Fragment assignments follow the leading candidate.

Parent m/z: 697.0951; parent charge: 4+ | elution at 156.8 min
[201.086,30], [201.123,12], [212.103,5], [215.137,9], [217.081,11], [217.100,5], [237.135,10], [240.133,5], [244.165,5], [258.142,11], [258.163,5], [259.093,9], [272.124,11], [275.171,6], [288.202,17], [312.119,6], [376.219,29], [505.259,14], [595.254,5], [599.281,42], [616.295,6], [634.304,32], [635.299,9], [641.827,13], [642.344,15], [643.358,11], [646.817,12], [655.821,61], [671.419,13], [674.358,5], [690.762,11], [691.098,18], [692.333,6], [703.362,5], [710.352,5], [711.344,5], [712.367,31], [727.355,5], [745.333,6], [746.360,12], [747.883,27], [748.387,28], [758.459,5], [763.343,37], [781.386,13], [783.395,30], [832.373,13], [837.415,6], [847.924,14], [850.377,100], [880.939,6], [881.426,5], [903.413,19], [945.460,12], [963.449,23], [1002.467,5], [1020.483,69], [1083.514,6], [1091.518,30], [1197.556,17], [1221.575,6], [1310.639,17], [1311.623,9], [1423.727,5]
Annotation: 275.171 = y(2) +QK, 376.219 = y(3) +T, 505.259 = y(4) +E, 634.304 = y(5) +E, 763.343 = y(6) +E, 850.377 = y(7) +S, 1020.483 = y(9) +GL, 1091.518 = y(10) +A, 692.333 = b(6), 1197.556 = b(11), 599.281 = b(11)^2, 1310.639 = b(12) +L, 655.821 = b(12)^2, 1423.727 = b(13) +I, 712.367 = b(13)^2, 747.883 = b(14)^2 +A, 783.395 = b(15)^2 +A, 847.924 = b(16)^2 +E, 258.142 = y(2)-NH3, 616.295 = y(5)-H2O, 745.333 = y(6)-H2O, 832.373 = y(7)-H2O, 945.460 = y(8)-H2O, 1002.467 = y(9)-H2O, 646.817 = b(12)-H2O^2, 703.362 = b(13)-H2O^2, 1311.623 = b(25)-NH3^2, 201.086 = int. AE, 201.123 = int. LS, 215.137 = int. TL, 217.081 = int. SE, 217.100 = int. LC, 259.093 = int. EE, 272.124 = int. AAE, 748.387 = b(14)^2 13C
Hits:
- VDKHPDSTTLCLIAAEAGLSEEETQK 99%
PTMs: none | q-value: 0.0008 | Protein's organism: Macaca mulatta | Observed mass: 2784.351 Da

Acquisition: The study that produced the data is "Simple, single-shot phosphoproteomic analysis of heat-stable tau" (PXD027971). The study covers Macaca mulatta and Rattus norvegicus. Sample conditions: material: dorsolateral prefrontal cortex; time: 25.3 years of age; age group: aged; extract: heat-stable fraction, total lysate (unenriched). Protein cleavage by trypsin. Acquired on Q Exactive.